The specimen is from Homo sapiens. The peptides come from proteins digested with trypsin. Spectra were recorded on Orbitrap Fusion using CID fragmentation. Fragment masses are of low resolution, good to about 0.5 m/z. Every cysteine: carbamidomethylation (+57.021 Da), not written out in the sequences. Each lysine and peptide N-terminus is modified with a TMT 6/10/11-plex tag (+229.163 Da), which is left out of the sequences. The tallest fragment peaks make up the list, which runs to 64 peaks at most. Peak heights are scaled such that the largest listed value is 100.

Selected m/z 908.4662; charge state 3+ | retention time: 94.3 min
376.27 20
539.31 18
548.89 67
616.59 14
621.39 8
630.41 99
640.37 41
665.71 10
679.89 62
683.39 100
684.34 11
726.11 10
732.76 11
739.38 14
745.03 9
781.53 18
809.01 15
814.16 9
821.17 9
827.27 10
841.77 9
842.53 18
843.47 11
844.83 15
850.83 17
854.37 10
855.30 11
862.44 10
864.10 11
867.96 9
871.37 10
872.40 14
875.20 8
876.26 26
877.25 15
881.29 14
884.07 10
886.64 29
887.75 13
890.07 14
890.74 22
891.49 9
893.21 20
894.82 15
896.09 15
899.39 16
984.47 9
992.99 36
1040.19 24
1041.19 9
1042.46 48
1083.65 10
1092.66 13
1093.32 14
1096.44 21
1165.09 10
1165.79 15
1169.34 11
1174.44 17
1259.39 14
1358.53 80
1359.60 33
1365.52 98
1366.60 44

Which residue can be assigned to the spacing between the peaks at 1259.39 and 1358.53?
They sit 99.14 apart, and that matches valine (V) (residue mass 99.07).

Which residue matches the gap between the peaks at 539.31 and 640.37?
gap=101.06; residue=threonine (T); residue mass=101.05

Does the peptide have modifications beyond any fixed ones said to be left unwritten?
Negative.

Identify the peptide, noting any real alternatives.
HISDVEGEYVPVEGDEVTYK - 99%

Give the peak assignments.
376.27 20 y1
539.31 18 y2
548.89 67 b8++
616.59 14 ?
621.39 8 ?
630.41 99 b9++
640.37 41 y3
665.71 10 ?
679.89 62 b10++
683.39 100 y10++
684.34 11 ?
726.11 10 ?
732.76 11 y11++
739.38 14 y4
745.03 9 ?
781.53 18 b5
809.01 15 ?
814.16 9 ?
821.17 9 ?
827.27 10 ?
841.77 9 ?
842.53 18 b13++
843.47 11 ?
844.83 15 ?
850.83 17 ?
854.37 10 ?
855.30 11 ?
862.44 10 ?
864.10 11 ?
867.96 9 ?
871.37 10 b14++
872.40 14 ?
875.20 8 ?
876.26 26 ?
877.25 15 ?
881.29 14 ?
884.07 10 ?
886.64 29 ?
887.75 13 ?
890.07 14 ?
890.74 22 ?
891.49 9 ?
893.21 20 ?
894.82 15 ?
896.09 15 ?
899.39 16 ?
984.47 9 ?
992.99 36 b16++
1040.19 24 ?
1041.19 9 ?
1042.46 48 b17++
1083.65 10 ?
1092.66 13 ?
1093.32 14 b18++
1096.44 21 b8
1165.09 10 ?
1165.79 15 ?
1169.34 11 y8
1174.44 17 b19++
1259.39 14 b9
1358.53 80 b10
1359.60 33 b10 13C
1365.52 98 y10
1366.60 44 y10 13C

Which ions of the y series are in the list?
y1, y2, y3, y4, y8, y10 and y11.

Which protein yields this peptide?
Calcium-regulated heat-stable protein 1 (CARHSP1, Q9Y2V2), residues 91 to 110.

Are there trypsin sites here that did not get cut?
Missed cleavages: none.